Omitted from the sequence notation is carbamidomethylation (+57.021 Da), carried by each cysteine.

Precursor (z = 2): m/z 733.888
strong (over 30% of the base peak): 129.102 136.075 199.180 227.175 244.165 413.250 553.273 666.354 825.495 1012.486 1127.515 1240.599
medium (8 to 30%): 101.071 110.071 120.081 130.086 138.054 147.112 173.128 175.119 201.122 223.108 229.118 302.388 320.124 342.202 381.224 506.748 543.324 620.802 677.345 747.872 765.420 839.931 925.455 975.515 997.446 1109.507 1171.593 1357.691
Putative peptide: LLLDSCVIGDHPK
Estimated probability: 99%
Mods: only the fixed ones
Formula: C64H107N17O20S
Calculated mass: 1465.7599 Da
Backbone bonds with an ion: 11 of 12
Precursor neutral mass: 1465.761 Da
Stretches of unproven order: G9-D10
Identified fragments: 110.071 immonium H, 129.102 y1-H2O+, 130.086 y1-NH3+, 147.112 y1+, 199.180 a2+, 201.122 LD-CO internal, 227.175 b2+, 229.118 LD internal, 244.165 y2+, 342.202 LLD internal, 381.224 y3+, 506.748 y9++, 553.273 y5+, 620.802 y11++, 666.354 y6+, 677.345 y12++, 765.420 y7+, 925.455 y8+, 1012.486 y9+, 1109.507 y10-H2O+, 1127.515 y10+, 1240.599 y11+
Another precursor seems to contribute: YSSAIAIHWSSGDPGKGPITR (3+), giving 175.119 y1+, 543.324 y5+, 825.495 y8+, 1171.593 y12+, 1357.691 y13+

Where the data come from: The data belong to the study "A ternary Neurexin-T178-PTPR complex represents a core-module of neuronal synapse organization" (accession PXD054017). Organisms in this study: Mus musculus and Rattus norvegicus. The proteins had been digested by trypsin. The fragmentation method was HCD.